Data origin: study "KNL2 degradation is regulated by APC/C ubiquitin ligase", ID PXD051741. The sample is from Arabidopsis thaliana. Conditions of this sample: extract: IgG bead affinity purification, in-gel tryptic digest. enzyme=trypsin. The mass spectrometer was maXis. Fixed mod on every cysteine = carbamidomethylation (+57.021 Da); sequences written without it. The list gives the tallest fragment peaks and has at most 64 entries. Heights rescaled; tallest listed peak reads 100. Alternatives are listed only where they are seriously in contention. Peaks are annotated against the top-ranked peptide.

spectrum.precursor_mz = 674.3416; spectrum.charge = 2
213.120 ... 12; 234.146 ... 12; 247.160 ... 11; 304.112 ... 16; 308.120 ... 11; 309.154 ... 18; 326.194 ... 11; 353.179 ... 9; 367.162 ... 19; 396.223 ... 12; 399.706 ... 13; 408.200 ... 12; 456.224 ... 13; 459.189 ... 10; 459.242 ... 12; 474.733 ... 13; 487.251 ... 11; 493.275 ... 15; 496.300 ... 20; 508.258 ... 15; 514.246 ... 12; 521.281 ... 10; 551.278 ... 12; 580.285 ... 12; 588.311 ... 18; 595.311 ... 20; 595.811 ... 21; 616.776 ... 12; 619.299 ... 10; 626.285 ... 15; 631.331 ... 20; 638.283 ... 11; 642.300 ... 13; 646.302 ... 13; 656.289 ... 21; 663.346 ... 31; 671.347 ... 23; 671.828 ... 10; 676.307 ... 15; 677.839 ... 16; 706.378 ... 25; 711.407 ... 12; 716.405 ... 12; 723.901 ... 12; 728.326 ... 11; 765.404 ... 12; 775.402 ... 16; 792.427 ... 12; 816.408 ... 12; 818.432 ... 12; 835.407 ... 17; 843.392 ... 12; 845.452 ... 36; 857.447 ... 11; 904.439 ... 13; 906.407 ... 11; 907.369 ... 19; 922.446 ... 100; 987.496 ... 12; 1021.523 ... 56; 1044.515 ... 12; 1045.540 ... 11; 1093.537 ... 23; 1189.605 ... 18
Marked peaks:
| m/z | ion |
|---|---|
| 234.146 | y2 |
| 706.378 | y7 |
| 835.407 | y8 |
| 922.446 | y9 |
| 1021.523 | y10 |
| 1189.605 | y12 |
| 595.311 | y12 2+ |
| 642.300 | b7 |
| 904.439 | y9-H2O |
| 309.154 | b4-H2O |
| 304.112 | SES internal |
| 595.811 | y12 2+ isotope |
Peptide matches: {"SAPAVSESSGQISK": "good"}
Modified residues: none | Chemical formula: C55H94N16O23 | Calculated mass: 1346.6678 Da | Precursor error: +0.6 ppm | Matched intensity: 31% | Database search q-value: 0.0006 | Specificity: one end was not made by the enzyme